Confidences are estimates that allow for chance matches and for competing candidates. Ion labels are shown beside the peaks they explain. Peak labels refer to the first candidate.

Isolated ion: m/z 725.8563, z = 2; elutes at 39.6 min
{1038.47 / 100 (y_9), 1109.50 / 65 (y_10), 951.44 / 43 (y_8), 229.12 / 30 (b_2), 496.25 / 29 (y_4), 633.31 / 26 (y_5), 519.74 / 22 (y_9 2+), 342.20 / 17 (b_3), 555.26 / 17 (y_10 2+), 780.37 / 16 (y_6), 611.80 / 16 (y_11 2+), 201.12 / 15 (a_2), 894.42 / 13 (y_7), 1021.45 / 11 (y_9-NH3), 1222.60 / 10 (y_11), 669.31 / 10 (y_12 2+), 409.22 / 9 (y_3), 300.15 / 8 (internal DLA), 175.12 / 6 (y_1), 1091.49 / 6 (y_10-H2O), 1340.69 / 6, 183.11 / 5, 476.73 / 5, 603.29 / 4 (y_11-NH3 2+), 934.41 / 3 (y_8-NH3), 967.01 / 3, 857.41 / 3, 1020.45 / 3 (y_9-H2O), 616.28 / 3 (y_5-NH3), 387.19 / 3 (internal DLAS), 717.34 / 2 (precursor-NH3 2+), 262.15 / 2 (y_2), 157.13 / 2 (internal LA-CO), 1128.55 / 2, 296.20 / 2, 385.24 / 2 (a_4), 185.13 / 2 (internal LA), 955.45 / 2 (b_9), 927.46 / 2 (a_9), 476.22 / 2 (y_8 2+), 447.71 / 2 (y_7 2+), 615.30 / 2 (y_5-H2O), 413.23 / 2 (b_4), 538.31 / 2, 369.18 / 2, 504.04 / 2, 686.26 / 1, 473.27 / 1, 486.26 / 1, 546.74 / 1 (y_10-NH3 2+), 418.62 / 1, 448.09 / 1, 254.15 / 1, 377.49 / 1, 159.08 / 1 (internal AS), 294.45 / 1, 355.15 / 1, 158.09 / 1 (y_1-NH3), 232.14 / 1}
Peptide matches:
* LDLASGNFHSFSR (0.99)
Modifications: none | Formula: C64H95N19O20 | Calculated monoisotopic mass: 1449.7001 Da | Precursor mass error: -1.4 ppm | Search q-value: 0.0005 | From protein: Alpha,alpha-trehalose-phosphate synthase [UDP-forming] 5 (TPS5, O23617) | Taxon: Arabidopsis thaliana | Precursor neutral mass: 1449.698 Da | Cleavage: one end was not made by the enzyme

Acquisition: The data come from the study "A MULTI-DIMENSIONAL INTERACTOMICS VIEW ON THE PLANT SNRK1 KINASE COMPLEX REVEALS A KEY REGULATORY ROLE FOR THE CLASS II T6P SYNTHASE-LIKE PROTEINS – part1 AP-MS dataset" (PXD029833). Sample source (organism): Arabidopsis thaliana. The protease used was trypsin.